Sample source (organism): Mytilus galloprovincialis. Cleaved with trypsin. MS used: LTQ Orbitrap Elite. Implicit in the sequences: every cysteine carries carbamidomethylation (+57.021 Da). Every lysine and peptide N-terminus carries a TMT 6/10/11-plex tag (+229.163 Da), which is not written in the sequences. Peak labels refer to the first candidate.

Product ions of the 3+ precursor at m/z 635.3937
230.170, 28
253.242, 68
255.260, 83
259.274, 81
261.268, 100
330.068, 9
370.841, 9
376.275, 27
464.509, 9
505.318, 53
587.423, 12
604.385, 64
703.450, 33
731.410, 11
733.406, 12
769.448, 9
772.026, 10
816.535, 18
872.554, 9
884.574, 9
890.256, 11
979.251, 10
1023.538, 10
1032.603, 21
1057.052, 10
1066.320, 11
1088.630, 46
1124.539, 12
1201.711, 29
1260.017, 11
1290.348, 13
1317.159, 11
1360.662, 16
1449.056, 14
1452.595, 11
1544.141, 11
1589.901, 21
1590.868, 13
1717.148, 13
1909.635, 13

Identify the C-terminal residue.
That is lysine (K).

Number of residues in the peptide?
Peptide length = 11 residues.

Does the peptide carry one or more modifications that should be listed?
No, none.

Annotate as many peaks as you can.
376.275 -> y1 +K | 505.318 -> y2 +E | 604.385 -> y3 +V | 703.450 -> y4 +V | 816.535 -> y5 +L | 1032.603 -> y7 +SE | 587.423 -> b1 +K | 872.554 -> b4 +IGD | 1088.630 -> b6 +SE | 1201.711 -> b7 +L | 230.170 -> cleaved tag

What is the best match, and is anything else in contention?
KIGDSELVVEK
Confidence: 99%

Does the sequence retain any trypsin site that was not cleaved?
It contains 1, located after K1.

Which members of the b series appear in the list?
b1, b4, b6 and b7.

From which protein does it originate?
Nucleolin (MGAL_10B047439, A0A8B6EPX2), residues 289 to 299.

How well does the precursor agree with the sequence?
The calculated m/z is 635.3939, so the error is -0.3 ppm.